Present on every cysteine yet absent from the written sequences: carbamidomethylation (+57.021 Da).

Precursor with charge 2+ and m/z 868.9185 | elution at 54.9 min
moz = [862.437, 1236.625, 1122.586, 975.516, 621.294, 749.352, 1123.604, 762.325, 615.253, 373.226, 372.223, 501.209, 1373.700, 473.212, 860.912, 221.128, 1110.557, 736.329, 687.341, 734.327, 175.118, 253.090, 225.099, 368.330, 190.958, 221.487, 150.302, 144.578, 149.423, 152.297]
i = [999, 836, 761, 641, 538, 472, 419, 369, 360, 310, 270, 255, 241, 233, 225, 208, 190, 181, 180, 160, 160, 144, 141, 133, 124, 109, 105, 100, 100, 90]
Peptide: TFN[Deamidated]HNFILQGSSTNR (prob. 90%)
Modifications: deamidation on N3; Chemical formula: C75H113N23O25; Backbone bonds with an ion: 8 of 14; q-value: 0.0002; Protein's organism: Homo sapiens; Measured neutral mass: 1735.822 Da; Order taken from the database: T1-N3, G10-N14
Ions assigned:
y1	175.118
y6	621.294
y7	749.352
y8	862.437
y9	975.516
y10	1122.586
y11	1236.625
y12	1373.700
y12^2	687.341
b4	501.209
b5	615.253
b6	762.325
a2	221.128
a4	473.212
a6	734.327

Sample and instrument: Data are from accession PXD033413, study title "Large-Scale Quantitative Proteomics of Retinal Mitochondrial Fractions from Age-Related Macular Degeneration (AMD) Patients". Species: Homo sapiens. The sample: material: retinal pigment epithelium, organelle-enriched fraction; clinical group: no AMD (Minnesota Grading System stage 1). Proteolysis was carried out with trypsin. Instrument = Orbitrap Fusion Lumos.